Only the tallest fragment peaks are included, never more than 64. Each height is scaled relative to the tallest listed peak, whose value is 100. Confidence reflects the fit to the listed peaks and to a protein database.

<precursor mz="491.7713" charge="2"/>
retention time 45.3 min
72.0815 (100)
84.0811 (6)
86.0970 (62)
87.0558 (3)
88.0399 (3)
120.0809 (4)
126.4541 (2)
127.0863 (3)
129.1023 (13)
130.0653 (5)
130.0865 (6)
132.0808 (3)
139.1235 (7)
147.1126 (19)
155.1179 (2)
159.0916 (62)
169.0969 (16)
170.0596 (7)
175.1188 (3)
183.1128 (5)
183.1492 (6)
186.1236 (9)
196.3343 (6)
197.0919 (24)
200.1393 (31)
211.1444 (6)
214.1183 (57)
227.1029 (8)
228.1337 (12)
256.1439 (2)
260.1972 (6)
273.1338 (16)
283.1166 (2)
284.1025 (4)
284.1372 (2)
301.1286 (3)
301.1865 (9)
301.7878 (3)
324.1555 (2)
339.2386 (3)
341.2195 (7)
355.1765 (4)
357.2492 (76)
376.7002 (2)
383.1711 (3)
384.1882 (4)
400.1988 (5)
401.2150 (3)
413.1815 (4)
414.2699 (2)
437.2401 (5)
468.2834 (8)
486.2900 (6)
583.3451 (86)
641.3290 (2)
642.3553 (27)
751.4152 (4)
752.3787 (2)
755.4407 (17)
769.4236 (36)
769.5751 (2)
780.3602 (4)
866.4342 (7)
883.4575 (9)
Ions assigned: {"72.08": "Imm-V", "84.08": "Imm-K-17", "86.10": "Imm-L/I", "87.06": "Imm-N", "129.10": "y1-18", "130.09": "y1-17", "147.11": "y1", "159.09": "Imm-W", "183.15": "int(PL-28)", "186.12": "a2", "197.09": "b2-17", "211.14": "int(PL)", "214.12": "b2", "227.10": "int(PE)", "256.14": "int(WP-28)", "260.20": "y2", "273.13": "int(NW-28)", "284.14": "int(WP)", "301.13": "int(NW)", "324.16": "int(PEP)", "339.24": "y3-18", "357.25": "y3", "376.70": "y6-17^2", "383.17": "b3-17", "400.20": "b3", "413.18": "int(WPE)", "437.24": "int(PEPL)", "468.28": "y4-18", "486.29": "y4", "583.35": "y5", "751.42": "y6-18", "769.42": "y6", "866.43": "y7-17"}
Suggested sequence: VNWPEPLK
Certainty: near certain
Modifications: none; Theoretical neutral mass: 981.5284 Da; Protein: Beta-mannosidase B (SMACR_01576, A0A8S8ZWR7); Organism: Sordaria macrospora; Termini: one end was not made by the enzyme; Order not shown by the fragments: V1-N2

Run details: Source organism: Sordaria macrospora. Sample details: strain: R19027 (wild type); genotype: wild type; genome: PRJNA391581; material: mycelium; time: 7 days; medium: BMM liquid medium; method: trypsin digestion, pH 8. Cleavage enzyme: trypsin.